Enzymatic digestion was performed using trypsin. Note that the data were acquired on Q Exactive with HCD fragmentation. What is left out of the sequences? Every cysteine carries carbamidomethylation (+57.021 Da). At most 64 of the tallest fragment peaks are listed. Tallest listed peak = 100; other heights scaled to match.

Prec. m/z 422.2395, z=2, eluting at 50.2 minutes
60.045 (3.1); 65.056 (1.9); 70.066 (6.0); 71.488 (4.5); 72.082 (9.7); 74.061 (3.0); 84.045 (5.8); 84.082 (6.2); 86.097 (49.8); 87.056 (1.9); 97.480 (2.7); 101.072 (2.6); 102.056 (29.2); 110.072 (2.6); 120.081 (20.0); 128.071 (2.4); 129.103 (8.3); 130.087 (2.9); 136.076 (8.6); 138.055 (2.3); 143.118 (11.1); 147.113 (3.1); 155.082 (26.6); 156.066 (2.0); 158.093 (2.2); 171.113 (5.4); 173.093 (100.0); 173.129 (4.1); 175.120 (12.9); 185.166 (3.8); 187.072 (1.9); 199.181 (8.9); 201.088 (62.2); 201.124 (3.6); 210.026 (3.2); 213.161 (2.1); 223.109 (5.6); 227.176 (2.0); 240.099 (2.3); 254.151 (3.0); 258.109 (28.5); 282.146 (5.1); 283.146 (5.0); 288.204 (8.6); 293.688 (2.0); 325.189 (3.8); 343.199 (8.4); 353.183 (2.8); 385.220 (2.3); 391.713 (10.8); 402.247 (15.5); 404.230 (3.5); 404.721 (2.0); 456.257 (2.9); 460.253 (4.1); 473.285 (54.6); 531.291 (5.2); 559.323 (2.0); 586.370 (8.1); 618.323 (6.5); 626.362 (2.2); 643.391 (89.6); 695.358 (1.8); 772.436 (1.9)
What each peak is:
| m/z | ion |
|---|---|
| 288.204 | y2 |
| 473.285 | y4 |
| 586.370 | y5 |
| 293.688 | y5²⁺ |
| 258.109 | b2 |
| 456.257 | y4-NH3 |
| 240.099 | b2-H2O |
| 353.183 | b3-H2O |
| 101.072 | a1 |
| 343.199 | a3 |
| 84.045 | imm(E-H2O) |
| 86.097 | imm(L/I) |
| 102.056 | imm(E) |
What it could be:
1) QELGQRL [35%]
2) AADIIQGR [10%]
Neutral mass: 842.464 Da